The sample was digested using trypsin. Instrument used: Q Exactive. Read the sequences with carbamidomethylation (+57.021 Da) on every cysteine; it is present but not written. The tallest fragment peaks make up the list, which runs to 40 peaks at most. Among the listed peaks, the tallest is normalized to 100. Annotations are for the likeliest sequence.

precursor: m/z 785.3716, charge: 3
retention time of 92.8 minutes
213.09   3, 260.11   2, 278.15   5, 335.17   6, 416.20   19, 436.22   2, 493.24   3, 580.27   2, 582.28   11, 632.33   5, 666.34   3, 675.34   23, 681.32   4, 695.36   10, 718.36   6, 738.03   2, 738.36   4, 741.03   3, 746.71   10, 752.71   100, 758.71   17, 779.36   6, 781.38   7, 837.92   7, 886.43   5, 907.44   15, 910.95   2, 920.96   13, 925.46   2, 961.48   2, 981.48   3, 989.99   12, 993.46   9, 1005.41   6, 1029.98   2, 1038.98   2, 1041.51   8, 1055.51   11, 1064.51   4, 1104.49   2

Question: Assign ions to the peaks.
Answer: 278.15 [y2]; 335.17 [y3]; 436.22 [y4]; 493.24 [y5]; 580.27 [y6]; 681.32 [y7]; 993.46 [y10]; 675.34 [y13^2]; 781.38 [y15^2]; 837.92 [y16^2]; 260.11 [b2]; 416.20 [b3]; 1005.41 [b8]; 1038.98 [b19^2]; 1104.49 [b20^2]; 666.34 [y13-18^2]; 920.96 [y18-98^2]; 582.28 [b5-98]; 695.36 [b6-98]; 907.44 [b8-98]; 632.33 [b11-98^2]; 910.95 [b17-98^2]; 961.48 [b18-98^2]; 989.99 [b19-98^2]; 1029.98 [b19-18^2]; 1055.51 [b20-98^2]; 752.71 [prec-98^3]; 779.36 [prec-18^3]; 213.09 [int(PD)]

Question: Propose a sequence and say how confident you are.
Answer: MQRPS(+79.97)LPDLSRPNTTSGTGMK (99%)

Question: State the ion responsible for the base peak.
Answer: The peak at m/z 752.71 is the ion prec-98^3, which here means the whole peptide after loss of phosphoric acid.